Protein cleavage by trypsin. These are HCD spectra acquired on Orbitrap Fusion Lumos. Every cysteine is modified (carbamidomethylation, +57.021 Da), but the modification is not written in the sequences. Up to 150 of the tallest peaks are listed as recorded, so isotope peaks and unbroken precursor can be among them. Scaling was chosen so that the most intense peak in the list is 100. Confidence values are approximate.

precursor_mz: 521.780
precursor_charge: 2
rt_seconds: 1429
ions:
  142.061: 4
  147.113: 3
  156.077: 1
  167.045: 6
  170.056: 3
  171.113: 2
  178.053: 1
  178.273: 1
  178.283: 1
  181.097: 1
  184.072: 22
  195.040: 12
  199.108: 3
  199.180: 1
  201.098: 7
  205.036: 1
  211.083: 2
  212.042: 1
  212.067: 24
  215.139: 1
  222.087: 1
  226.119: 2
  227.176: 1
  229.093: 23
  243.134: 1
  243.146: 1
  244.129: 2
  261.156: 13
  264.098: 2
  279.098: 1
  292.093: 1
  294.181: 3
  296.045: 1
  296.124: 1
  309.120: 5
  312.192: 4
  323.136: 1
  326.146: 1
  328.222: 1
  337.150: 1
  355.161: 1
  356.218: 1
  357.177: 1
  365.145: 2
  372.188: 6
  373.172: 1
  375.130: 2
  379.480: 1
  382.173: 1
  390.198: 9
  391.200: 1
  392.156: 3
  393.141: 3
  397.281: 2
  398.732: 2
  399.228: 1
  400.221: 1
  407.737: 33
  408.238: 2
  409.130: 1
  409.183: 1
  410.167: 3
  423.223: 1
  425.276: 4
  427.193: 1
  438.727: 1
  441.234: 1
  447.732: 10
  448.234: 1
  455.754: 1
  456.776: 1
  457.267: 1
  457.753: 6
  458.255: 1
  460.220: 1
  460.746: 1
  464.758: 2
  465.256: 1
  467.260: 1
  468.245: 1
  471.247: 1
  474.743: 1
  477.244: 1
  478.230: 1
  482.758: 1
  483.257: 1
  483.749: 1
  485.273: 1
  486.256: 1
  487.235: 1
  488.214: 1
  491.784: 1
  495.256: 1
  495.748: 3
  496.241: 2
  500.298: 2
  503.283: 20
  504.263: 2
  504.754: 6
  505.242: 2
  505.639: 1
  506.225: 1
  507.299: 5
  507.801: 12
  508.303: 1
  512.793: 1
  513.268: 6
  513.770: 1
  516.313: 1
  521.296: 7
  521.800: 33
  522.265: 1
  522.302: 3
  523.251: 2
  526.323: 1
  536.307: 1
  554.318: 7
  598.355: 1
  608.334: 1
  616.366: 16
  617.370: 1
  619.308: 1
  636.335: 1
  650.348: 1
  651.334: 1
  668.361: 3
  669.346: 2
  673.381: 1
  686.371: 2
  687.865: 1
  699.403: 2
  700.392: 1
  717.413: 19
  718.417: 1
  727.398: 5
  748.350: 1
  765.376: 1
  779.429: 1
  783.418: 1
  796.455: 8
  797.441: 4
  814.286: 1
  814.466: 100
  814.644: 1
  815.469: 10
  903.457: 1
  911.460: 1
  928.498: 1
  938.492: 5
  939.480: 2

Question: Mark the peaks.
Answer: y1 147.11; y2 261.16; y3 390.20; y4 503.28; y5 616.37; y6 717.41; y7 814.47; y7^2 407.74; y8^2 464.76; b2 229.09; b3 326.15; b4 427.19; y2-18 243.15; y2-17 244.13; y3-18 372.19; y3-17 373.17; y4-18 485.27; y4-17 486.26; y5-18 598.36; y6-18 699.40; y6-17 700.39; y7-18 796.46; y7-17 797.44; y7-18^2 398.73; y7-17^2 399.23; y8-18^2 455.75; b2-18 211.08; b2-17 212.07; b3-17 309.12; b4-18 409.18; b4-17 410.17; b6-17 636.34; b7-17 765.38; a2 201.10; prec-17^2 513.27; int(PT-28) 171.11; int(PT-18) 181.10; int(PT) 199.11; int(LL-28) 199.18; int(TL) 215.14; int(LL) 227.18; int(LE) 243.13; int(PTL-18) 294.18; int(PTL) 312.19; int(TLL) 328.22; int(LLE) 356.22; int(LEN) 357.18; int(PTLL) 425.28; int(TLLE) 457.27; int(PTLLE) 554.32; int(PTLLEN) 668.36; y3 13C 391.20; y7^2 13C 408.24; y8^2 13C 465.26; prec-17^2 13C 513.77; y5 13C 617.37; y6 13C 718.42; y7 13C 815.47

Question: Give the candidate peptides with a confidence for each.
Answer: NNPTLLENK
Probability correct: 0.99
Runners-up: none found

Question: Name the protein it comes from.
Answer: Cyclin-D-binding Myb-like transcription factor 1 (DMTF1, Q9Y222, Homo sapiens), residues 415 to 423.

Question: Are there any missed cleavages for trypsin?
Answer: No missed sites.

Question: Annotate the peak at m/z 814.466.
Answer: m/z 814.466 is identified as y7, representing the last 7 residues (PTLLENK), charge 1+.